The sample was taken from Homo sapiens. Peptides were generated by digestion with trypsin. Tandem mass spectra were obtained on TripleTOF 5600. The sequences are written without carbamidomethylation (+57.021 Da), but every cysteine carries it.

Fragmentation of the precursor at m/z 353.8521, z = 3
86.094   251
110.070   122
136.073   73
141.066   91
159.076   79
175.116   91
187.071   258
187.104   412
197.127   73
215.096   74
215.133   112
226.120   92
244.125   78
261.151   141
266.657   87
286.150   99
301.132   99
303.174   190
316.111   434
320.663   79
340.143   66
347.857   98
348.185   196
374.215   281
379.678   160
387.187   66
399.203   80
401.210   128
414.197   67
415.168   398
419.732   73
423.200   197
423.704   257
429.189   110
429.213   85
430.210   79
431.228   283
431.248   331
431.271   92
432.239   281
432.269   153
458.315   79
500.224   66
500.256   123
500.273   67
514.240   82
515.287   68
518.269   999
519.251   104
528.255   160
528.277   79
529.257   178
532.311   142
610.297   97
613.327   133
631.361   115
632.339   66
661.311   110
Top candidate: GEEILSGAQR
Conf.: near certain
Mods: none | Formula: C43H74N14O17 | Calculated monoisotopic mass: 1058.5356 Da | Error: -1.1 ppm | Matched intensity: 38% | Cleavages seen: 8 of 9 | Precursor neutral mass: 1058.534 Da
Fragment ions:
mz,ion
86.094,immonium L/I
159.076,a2
175.116,y1
187.071,b2
286.150,y2-NH3
303.174,y2
316.111,b3
374.215,y3
429.189,b4
431.228,y4
500.256,y5-H2O
518.269,y5
613.327,y6-H2O
631.361,y6